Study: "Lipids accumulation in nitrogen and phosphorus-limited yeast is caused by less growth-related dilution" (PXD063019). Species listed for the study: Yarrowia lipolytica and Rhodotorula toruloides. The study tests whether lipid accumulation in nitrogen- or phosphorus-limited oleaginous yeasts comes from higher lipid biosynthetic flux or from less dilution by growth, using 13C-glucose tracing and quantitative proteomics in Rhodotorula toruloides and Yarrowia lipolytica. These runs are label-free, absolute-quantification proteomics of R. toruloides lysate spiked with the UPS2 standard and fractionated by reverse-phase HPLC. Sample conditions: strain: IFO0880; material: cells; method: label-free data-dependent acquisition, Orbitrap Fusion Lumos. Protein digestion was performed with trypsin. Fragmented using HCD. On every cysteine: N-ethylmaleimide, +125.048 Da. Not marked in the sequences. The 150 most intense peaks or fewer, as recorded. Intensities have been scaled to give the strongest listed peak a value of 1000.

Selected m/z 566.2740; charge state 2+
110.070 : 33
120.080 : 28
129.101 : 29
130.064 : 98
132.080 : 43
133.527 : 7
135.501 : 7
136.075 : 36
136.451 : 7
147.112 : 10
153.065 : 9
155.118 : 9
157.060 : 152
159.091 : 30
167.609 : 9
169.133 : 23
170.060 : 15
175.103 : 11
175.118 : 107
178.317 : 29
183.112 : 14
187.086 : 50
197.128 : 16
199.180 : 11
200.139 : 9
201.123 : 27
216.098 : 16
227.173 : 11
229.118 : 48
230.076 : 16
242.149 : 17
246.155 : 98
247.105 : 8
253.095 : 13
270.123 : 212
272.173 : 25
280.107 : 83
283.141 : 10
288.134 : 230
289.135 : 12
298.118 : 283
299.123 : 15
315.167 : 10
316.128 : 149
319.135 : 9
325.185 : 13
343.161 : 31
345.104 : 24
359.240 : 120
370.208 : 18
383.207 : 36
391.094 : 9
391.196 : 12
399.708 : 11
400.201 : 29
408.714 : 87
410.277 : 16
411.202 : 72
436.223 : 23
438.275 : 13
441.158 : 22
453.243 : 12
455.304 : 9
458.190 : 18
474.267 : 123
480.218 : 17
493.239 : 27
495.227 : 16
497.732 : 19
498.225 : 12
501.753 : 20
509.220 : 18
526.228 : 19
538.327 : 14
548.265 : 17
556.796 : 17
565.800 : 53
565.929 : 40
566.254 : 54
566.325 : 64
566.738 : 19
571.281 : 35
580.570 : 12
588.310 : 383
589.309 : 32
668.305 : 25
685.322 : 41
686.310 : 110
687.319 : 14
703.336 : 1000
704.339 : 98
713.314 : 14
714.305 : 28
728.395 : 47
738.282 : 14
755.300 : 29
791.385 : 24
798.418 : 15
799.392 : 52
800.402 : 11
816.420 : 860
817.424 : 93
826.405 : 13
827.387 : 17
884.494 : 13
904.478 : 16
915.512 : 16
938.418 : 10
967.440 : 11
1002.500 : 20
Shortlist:
1. EWLDNDLAR 99%
Modified residues: none; Formula: C49H74N14O17; Mass error: -1.9 ppm; Bond coverage: 8 of 8
Explained peaks: 175.118 -> y1, 246.155 -> y2, 359.240 -> y3, 474.267 -> y4, 588.310 -> y5, 703.336 -> y6, 816.420 -> y7, 408.714 -> y7^2, 1002.500 -> y8, 501.753 -> y8^2, 316.128 -> b2, 571.281 -> y5-NH3, 685.322 -> y6-H2O, 686.310 -> y6-NH3, 799.392 -> y7-NH3, 399.708 -> y7-H2O^2, 400.201 -> y7-NH3^2, 493.239 -> y8-NH3^2, 298.118 -> b2-H2O, 411.202 -> b3-H2O, 526.228 -> b4-H2O, 755.300 -> b6-H2O, 288.134 -> a2, 201.123 -> internal LD-CO, 229.118 -> internal LD, 230.076 -> internal DN, 343.161 -> internal LDN, 345.104 -> internal DND, 458.190 -> internal LDND, 159.091 -> imm. W, 289.135 -> a2 isotope, 299.123 -> b2-H2O isotope, 589.309 -> y5 isotope, 687.319 -> y6-NH3 isotope, 704.339 -> y6 isotope, 800.402 -> y7-NH3 isotope, 817.424 -> y7 isotope